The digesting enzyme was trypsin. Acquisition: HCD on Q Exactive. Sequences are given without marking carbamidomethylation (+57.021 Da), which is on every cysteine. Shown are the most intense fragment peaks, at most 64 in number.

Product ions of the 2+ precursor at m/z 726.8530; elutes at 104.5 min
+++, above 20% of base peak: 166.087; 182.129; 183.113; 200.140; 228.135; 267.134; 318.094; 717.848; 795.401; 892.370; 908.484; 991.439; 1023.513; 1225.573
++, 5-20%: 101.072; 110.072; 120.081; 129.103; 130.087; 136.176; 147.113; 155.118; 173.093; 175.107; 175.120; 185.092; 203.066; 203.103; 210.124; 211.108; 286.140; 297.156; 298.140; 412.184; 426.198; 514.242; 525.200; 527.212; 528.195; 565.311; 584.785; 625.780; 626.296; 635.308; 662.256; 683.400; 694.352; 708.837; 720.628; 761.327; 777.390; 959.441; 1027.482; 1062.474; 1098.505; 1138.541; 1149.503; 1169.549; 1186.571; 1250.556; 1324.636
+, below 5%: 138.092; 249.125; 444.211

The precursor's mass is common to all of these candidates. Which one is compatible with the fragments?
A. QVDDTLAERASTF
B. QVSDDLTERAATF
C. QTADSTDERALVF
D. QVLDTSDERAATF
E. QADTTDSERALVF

(B)

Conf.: almost certain
Matched peaks: y1 (166.087) | y2 (267.134) | y5 (565.311) | y6 (694.352) | y7 (795.401) | y8 (908.484) | y9 (1023.513) | y10 (1138.541) | y11 (1225.573) | y12 (1324.636) | b2 (228.135) | b11 (1186.571) | y2-H2O (249.125) | y7-H2O (777.390) | b2-H2O (210.124) | b2-NH3 (211.108) | b3-H2O (297.156) | b3-NH3 (298.140) | b4-H2O (412.184) | b5-H2O (527.212) | b5-NH3 (528.195) | b9-NH3^2 (514.242) | b10-NH3 (1098.505) | b11-NH3 (1169.549) | b11-H2O^2 (584.785) | b12-H2O^2 (635.308) | a1 (101.072) | a2 (200.140) | parent-H2O^2 (717.848) | internal-AT (173.093) | internal-SD (203.066) | internal-SDD (318.094) | F immonium (120.081)